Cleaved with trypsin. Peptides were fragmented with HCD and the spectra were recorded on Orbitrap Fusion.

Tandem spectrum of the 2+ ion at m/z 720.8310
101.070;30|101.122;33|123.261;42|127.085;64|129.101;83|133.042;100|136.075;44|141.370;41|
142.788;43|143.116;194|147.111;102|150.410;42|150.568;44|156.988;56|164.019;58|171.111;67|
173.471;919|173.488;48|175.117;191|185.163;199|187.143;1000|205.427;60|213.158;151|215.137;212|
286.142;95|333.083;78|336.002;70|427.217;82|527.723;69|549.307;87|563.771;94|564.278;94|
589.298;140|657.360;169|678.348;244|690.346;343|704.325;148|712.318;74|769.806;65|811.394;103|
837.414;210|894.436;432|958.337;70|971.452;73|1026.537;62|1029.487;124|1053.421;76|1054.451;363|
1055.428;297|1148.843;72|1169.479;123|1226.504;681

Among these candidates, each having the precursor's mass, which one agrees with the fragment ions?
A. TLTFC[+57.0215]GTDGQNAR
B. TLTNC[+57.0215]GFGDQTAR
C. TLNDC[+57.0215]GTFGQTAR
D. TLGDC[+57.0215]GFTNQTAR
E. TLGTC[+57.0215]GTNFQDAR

Answer: D

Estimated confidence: almost certain, 99%
Fragment annotation: 187.143 -> a(2); 1226.504 -> y(11); 894.436 -> y(8); 690.346 -> y(6); 215.137 -> b(2); 837.414 -> y(7); 143.116 -> int. LG-CO; 175.117 -> y(1); 589.298 -> y(5); 1169.479 -> y(10); 133.042 -> imm. C(cam); 333.083 -> int. GDC[+57.0215]; 171.111 -> int. LG; 101.070 -> imm. Q